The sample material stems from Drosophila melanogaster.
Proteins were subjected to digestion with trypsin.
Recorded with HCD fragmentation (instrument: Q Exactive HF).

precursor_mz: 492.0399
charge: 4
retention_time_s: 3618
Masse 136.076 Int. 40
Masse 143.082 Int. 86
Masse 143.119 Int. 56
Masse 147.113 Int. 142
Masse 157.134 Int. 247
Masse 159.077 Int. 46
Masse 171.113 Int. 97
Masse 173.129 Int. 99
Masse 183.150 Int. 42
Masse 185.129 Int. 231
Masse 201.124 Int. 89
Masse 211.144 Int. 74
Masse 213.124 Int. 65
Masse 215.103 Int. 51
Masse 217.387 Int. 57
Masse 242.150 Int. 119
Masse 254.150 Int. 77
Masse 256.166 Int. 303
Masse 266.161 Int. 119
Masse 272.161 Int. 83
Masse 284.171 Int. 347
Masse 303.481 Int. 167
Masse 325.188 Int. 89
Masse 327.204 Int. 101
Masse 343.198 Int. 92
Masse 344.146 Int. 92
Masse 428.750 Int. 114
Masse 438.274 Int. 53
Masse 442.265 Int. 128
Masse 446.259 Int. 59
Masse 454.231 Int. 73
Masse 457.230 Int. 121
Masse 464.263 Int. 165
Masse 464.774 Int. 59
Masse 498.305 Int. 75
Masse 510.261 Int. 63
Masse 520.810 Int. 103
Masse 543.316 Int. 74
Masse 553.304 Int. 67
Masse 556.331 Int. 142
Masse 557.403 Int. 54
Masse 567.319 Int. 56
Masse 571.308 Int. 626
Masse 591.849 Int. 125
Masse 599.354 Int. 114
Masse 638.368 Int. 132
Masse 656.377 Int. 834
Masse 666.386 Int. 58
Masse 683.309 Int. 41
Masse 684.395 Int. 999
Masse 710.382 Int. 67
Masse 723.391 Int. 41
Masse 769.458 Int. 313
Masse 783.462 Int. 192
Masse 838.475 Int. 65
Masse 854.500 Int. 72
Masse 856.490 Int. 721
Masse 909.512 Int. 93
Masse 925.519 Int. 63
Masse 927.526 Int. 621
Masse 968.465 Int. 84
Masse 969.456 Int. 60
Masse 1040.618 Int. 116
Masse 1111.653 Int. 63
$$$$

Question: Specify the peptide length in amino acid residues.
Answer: The peptide is 19 residues long.

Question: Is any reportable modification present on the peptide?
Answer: No.

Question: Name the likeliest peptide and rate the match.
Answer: KVDVEIVAALASLGTTIHK
Chance of being right: 99%
Not ruled out: none close

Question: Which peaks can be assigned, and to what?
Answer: {"internal AA": 143.08, "internal VA-CO": 143.12, "y(1)": 147.11, "internal AL-CO": 157.13, "internal AS": 159.08, "internal VA": 171.11, "internal SL-CO": 173.13, "internal AL": 185.13, "internal SL": 201.12, "b(2)-NH3": 211.14, "b(4)-NH3++": 213.12, "internal VD": 215.10, "internal VAA": 242.15, "internal LAS-H2O": 254.15, "internal AAL": 256.17, "y(2)-H2O": 266.16, "internal LAS": 272.16, "y(2)": 284.17, "b(3)-H2O": 325.19, "internal AALA": 327.20, "b(3)": 343.20, "internal DVE": 344.15, "y(8)++": 428.75, "b(4)": 442.27, "internal DVEI": 457.23, "y(9)++": 464.26, "y(4)": 498.31, "y(10)++": 520.81, "a(5)": 543.32, "b(5)-H2O": 553.30, "y(11)++": 556.33, "b(5)": 571.31, "y(12)++": 591.85, "y(5)": 599.35, "y(6)-H2O": 638.37, "y(6)": 656.38, "b(6)-H2O": 666.39, "b(6)": 684.40, "y(7)": 769.46, "b(7)": 783.46, "y(8)-H2O": 838.48, "b(8)": 854.50, "y(8)": 856.49, "y(9)-H2O": 909.51, "y(9)": 927.53, "y(10)": 1040.62, "y(11)": 1111.65}

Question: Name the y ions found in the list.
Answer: y1, y2, y4, y5, y6, y7, y8, y9, y10, y11 and y12.

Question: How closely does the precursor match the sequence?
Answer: The theoretical m/z is 492.0399, which gives an error of -0.1 ppm.